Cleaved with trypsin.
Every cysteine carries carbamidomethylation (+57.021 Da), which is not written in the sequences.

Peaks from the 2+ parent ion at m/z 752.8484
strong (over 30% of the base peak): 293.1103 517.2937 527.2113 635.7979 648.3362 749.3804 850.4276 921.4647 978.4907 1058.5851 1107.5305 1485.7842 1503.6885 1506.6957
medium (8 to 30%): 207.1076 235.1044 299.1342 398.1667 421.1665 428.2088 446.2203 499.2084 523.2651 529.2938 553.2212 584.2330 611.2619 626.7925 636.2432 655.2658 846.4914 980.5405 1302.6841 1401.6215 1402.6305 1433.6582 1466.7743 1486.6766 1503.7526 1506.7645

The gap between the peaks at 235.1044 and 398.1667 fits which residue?
The peaks are 163.0623 apart, matching tyrosine (Y) with residue mass 163.0633.

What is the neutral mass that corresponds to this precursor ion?
Evaluating 2 × (m/z − 1.00728) gives 1503.682 Da.

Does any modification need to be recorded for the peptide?
Modifications to report: none.

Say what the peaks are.
978.4907 y10; 850.4276 y8; 635.7979 y12^2; 749.3804 y7; 1107.5305 y11; 921.4647 y9; 648.3362 y6; 517.2937 y5; 293.1103 internal-YE; 527.2113 b4; 421.1665 internal-YEGA; 398.1667 b3; 235.1044 b2; 626.7925 y12-H2O^2; 1433.6582 y13; 584.2330 b5; 655.2658 b6; 207.1076 a2

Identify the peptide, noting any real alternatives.
1. AYYEGATTMADIAK, probability 0.99

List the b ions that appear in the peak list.
b2, b3, b4, b5 and b6.

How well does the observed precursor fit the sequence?
The mass error is -6.2 ppm, as the calculated m/z is 752.8530.